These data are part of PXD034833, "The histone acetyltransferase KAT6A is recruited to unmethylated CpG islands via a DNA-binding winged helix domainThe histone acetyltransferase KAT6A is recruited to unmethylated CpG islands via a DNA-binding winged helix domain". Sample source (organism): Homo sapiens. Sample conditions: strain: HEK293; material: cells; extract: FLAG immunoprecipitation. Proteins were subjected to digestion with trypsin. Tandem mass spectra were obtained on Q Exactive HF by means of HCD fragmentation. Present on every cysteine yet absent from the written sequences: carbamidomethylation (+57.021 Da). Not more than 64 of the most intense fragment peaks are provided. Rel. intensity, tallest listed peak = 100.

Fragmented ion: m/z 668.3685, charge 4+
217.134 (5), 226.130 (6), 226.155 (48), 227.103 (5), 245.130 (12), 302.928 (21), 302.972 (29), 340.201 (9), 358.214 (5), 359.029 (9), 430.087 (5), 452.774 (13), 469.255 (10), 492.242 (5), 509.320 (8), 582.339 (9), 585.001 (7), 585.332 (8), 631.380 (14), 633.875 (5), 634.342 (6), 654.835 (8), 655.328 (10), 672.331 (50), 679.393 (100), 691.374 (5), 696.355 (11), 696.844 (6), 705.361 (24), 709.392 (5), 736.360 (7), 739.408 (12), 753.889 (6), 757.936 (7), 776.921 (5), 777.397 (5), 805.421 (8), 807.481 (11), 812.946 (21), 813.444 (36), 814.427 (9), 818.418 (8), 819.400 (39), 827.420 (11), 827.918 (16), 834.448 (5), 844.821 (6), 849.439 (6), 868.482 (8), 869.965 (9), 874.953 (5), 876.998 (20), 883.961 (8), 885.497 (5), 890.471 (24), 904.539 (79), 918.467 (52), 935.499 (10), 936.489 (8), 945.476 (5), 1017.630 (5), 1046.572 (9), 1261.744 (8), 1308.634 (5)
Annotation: {"y3 +FFR": 469.255, "y4 +L": 582.339, "y5 +P": 679.393, "y5++": 340.201, "y6 +K": 807.481, "y7 +P": 904.539, "y7++": 452.774, "y8 +L": 1017.630, "y8++": 509.320, "y10 +PF": 1261.744, "y10++": 631.380, "y12++ +DT": 739.408, "y13++ +F": 812.946, "y14++ +K": 876.998, "y14+++": 585.001, "b6": 672.331, "b7 +F": 819.400, "b8 +V": 918.467, "b9 +K": 1046.572, "b11++ +FD": 654.835, "b12++ +T": 705.361, "b13++ +P": 753.889, "b14++ +F": 827.420, "b15++ +L": 883.961, "y14-NH3++": 868.482, "b12-H2O++": 696.355, "b12-NH3++": 696.844, "b14-H2O++": 818.418, "b15-H2O++": 874.953, "a8": 890.471, "internal PF-CO": 217.134, "internal PK": 226.155, "internal PF": 245.130, "internal PFL": 358.214, "internal KFDT": 492.242, "y14+++ isotope": 585.332, "y13++ isotope": 813.444, "b14++ isotope": 827.918}
Proposed sequence: LRAESDFVKFDTPFLPKPLFFR
Estimated probability: 0.99
Modified residues: none | Molecular formula: C130H192N30O31 | Calculated mass: 2669.4370 Da | Precursor error: +3.0 ppm | Explained intensity: 78% | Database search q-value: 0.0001 | From protein: Ribosomal RNA processing protein 1 homolog B (RRP1B, Q14684) | Location: 636-657 | Species: Homo sapiens | Precursor neutral mass: 2669.445 Da